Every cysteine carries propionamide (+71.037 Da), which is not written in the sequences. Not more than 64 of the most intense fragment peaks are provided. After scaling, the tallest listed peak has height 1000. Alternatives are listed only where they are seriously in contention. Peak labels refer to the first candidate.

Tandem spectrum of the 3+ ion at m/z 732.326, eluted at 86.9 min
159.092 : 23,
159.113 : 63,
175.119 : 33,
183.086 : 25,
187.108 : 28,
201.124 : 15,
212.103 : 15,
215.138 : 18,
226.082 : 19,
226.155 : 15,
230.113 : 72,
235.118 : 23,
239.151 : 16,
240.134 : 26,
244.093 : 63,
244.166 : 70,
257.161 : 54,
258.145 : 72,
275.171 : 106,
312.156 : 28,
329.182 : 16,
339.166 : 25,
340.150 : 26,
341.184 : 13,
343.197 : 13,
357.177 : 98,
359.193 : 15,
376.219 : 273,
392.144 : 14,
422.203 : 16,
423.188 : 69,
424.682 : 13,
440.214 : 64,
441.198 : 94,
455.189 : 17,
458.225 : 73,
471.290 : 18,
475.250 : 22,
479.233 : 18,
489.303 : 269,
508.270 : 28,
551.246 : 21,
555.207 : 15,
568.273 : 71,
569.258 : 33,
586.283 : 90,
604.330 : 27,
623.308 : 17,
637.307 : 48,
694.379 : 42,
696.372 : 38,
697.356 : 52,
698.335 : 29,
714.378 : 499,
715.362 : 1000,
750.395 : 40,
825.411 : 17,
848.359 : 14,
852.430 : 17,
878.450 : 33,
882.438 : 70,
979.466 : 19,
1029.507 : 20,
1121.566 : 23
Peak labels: 244.166 (y2), 694.379 (y6), 825.411 (y7), 882.438 (y8), 1029.507 (y9), 187.108 (b2), 226.155 (y2-H2O), 159.113 (a2)
Best match: SVFDYFEDYFGMSYSLPK
Reliability: 0.90
Other contenders: none
Elemental formula: C105H139N19O31S
Monoisotopic mass: 2193.9605 Da
Backbone bonds with an ion: 6 of 17
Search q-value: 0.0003
Source protein: Glutamyl aminopeptidase (ENPEP, Q32LQ0)
Position in protein: 330-347
Species: Bos taurus
Measured neutral mass: 2193.956 Da

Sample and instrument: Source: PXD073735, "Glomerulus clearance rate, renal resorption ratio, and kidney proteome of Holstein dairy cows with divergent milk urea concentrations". The analysed material came from Bos taurus. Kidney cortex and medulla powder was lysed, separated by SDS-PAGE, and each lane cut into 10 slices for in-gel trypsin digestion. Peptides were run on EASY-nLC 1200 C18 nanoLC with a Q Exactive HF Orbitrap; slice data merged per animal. Experimental condition: strain: German Holstein; material: kidney cortex and medulla; medium: total mixed ration, 15% crude protein. Protease: trypsin. Spectrometer: Q Exactive HF.